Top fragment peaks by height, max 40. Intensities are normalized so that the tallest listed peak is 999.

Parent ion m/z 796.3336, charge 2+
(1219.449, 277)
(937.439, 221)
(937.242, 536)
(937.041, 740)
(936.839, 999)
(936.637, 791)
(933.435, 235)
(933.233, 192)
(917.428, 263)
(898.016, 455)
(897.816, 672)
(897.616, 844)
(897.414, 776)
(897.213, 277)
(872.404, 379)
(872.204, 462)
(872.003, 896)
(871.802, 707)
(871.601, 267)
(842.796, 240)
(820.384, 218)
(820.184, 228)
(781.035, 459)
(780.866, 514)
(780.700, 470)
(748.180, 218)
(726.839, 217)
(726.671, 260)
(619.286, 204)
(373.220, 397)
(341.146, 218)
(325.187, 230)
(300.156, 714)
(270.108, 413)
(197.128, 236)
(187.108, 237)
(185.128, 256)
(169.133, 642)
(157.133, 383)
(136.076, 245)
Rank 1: C(cam)WERPEDMDTPR
P(correct): 60%
Also possible: something unlisted (40%)
Precursor neutral mass: 1590.653 Da
Identified fragments: 373.220: y3; 619.286: y5; 1219.449: b9

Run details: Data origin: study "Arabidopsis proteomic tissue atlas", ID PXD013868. Species: Arabidopsis thaliana. Sample details: strain: Columbia-0; genotype: wild type. Digestion of the proteins employed trypsin. Instrument used: Q Exactive HF. Fragmentation used: HCD.